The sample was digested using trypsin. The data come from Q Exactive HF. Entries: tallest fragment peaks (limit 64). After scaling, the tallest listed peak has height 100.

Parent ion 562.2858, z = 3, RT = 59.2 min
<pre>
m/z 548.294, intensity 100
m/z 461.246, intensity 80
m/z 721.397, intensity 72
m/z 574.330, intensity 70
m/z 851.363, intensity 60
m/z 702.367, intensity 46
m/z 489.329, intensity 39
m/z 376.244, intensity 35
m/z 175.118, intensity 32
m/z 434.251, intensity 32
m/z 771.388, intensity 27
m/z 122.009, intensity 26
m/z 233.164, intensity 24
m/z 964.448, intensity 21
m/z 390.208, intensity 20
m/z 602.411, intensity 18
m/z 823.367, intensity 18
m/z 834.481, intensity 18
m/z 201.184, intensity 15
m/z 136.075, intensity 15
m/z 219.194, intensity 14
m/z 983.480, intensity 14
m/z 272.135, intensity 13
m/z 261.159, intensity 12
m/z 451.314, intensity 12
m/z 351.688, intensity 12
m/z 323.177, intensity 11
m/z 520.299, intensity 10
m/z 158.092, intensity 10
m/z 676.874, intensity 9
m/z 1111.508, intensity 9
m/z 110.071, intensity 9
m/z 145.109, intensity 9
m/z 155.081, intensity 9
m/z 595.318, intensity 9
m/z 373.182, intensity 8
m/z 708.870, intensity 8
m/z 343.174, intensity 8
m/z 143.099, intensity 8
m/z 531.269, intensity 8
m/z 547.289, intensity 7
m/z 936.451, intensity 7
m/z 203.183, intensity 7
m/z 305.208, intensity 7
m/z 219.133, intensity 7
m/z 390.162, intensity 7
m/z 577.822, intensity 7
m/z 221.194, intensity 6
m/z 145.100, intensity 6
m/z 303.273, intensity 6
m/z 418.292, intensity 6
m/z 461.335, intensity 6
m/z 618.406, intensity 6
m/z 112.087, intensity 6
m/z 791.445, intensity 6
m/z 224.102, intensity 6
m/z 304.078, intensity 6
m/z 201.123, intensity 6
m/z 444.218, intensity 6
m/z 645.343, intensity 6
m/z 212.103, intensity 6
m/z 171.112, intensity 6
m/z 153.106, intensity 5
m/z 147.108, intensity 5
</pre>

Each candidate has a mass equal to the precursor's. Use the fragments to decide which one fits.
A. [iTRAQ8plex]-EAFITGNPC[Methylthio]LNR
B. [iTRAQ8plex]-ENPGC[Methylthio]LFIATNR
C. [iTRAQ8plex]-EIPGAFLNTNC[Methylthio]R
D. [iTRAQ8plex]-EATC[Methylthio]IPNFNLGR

(B)

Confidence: 99%
Annotation:
548.294	b2
461.246	y4
721.397	y6
574.330	y5
851.363	b5
702.367	b4
175.118	y1
434.251	b1
233.164	int(LF-CO)
964.448	b6
390.208	y3
823.367	a5
834.481	y7
983.480	y8
272.135	y2-NH3
261.159	int(LF)
520.299	a2
158.092	y1-NH3
1111.508	b7
155.081	int(PG)
373.182	y3-NH3
531.269	b2-NH3
936.451	a6
112.087	R-NH3 immonium
304.078	int(PGC[Methylthio])
444.218	y4-NH3
645.343	b3
212.103	int(NP)